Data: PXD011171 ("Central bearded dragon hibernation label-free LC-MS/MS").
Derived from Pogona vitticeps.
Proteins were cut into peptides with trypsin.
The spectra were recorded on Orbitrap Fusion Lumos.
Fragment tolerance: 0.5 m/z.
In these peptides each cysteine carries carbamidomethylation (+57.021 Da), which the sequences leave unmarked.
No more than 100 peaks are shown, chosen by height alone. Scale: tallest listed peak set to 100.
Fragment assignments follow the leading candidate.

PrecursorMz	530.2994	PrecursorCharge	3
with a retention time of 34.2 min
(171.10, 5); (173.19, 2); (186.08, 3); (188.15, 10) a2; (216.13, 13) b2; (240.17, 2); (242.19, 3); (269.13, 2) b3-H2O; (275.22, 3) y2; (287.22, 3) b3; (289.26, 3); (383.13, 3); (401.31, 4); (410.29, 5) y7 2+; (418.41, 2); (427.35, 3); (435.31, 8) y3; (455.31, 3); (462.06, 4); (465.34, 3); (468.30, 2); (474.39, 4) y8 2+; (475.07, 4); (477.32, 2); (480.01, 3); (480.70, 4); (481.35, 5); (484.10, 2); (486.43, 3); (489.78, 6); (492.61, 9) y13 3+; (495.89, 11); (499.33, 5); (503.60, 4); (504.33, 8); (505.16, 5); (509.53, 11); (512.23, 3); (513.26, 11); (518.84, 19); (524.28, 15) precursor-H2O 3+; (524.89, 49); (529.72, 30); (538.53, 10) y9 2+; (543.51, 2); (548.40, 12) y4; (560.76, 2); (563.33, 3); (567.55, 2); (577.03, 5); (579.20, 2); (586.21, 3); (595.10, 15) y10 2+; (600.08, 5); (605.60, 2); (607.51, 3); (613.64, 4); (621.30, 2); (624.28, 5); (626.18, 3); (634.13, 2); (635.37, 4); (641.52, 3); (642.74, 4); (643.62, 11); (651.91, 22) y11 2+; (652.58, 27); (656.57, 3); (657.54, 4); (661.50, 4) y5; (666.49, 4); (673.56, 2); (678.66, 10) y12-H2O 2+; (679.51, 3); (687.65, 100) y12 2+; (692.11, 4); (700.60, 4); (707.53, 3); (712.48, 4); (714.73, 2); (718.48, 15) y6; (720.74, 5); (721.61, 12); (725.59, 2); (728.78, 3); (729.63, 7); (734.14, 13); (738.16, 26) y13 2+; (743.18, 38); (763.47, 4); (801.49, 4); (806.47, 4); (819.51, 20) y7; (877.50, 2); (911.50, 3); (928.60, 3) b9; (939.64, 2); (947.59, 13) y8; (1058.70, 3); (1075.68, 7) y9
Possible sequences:
1. NTANIQKTGIICKK (very strong, 99%)
Modifications: only the fixed ones
Monoisotopic mass: 1587.8767 Da
Precursor error: -0.2 ppm
Explained intensity: 42%
Bonds covered: 12 of 13
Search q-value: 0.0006